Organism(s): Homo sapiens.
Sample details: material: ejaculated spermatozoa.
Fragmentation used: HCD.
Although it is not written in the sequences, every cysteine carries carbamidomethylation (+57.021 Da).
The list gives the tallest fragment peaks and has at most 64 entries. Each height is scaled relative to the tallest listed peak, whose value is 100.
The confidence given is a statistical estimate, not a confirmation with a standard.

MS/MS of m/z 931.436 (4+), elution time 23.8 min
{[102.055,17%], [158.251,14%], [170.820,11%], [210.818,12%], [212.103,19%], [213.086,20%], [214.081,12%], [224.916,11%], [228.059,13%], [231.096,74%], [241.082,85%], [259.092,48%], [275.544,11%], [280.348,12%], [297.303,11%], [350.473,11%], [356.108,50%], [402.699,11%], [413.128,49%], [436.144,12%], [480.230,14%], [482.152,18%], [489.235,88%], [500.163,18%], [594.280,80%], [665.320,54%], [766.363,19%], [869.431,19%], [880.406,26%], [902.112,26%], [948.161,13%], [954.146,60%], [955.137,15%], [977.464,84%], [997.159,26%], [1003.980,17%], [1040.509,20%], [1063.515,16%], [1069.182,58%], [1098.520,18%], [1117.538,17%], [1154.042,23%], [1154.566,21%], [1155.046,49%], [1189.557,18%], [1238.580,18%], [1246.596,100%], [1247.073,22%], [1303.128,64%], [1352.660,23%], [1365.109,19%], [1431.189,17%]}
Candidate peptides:
  EEDGSSEEGVVINAGKDSTSRELPSATPNTAGSSSTR (0.90)
Molecular formula: C148H244N46O66
Matched intensity: 73%
Bond coverage: 15 of 36
Organism: Homo sapiens
Interpreted peaks: a1 = 102.055; int PN = 212.103; a2 = 231.096; b2-H2O = 241.082; b2 = 259.092; b3-H2O = 356.108; b4-H2O = 413.128; y10-H2O^2 = 480.230; y10^2 = 489.235; b5-H2O = 500.163; y6 = 594.280; y7 = 665.320; y8 = 766.363; y9 = 880.406; y27^3 = 902.112; y29^3 = 954.146; y10 = 977.464; y30^3 = 997.159; y20^2 = 1003.980; y32^3 = 1069.182; y23^2 = 1154.042; y24^2 = 1189.557; y25^2 = 1246.596; y26^2 = 1303.128; y27^2 = 1352.660; b27-NH3^2 = 1365.109